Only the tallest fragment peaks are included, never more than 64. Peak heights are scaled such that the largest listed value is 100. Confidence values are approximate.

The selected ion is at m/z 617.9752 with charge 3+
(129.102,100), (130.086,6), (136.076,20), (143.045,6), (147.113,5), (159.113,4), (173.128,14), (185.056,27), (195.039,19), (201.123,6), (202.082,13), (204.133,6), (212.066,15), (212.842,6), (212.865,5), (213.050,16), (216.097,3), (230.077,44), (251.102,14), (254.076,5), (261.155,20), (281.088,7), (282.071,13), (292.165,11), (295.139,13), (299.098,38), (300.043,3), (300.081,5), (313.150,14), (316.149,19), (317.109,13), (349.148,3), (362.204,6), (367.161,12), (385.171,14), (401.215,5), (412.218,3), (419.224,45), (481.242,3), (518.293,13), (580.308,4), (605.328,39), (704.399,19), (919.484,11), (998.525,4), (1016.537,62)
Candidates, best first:
#1 DNSLDYKPSQVSVGTGGK (near certain, 99%)
Formula: C78H126N22O30
Theoretical neutral mass: 1850.9010 Da
Matched intensity: 80%
Residues the ladder does not order: D1-N2, L4-K7, S9-Q10
Ions assigned: [(129.10, "y1-H2O"), (130.09, "y1-NH3"), (136.08, "immonium Y"), (147.11, "y1"), (173.13, "internal SL-CO"), (201.12, "internal SL"), (202.08, "a2"), (204.13, "y2"), (212.07, "b2-H2O"), (213.05, "b2-NH3"), (216.10, "internal SQ"), (230.08, "b2"), (261.16, "y3"), (292.17, "internal YK"), (295.14, "internal PSQ-H2O"), (299.10, "b3-H2O"), (300.08, "b3-NH3"), (313.15, "internal PSQ"), (316.15, "internal SLD"), (317.11, "b3"), (362.20, "y4"), (401.22, "y5-H2O"), (412.22, "internal PSQV"), (419.22, "y5"), (518.29, "y6"), (605.33, "y7"), (704.40, "y8"), (919.48, "y10"), (998.53, "y11-H2O"), (1016.54, "y11")]

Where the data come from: Taxon: Hyphomicrobium sp. MC8b. Sample details: strain: MC8b; material: cells; medium: mineral minimal medium; time: exponential phase; genome: PRJEB40967. Peptides were produced with trypsin as the protease. Recorded on Q Exactive HF.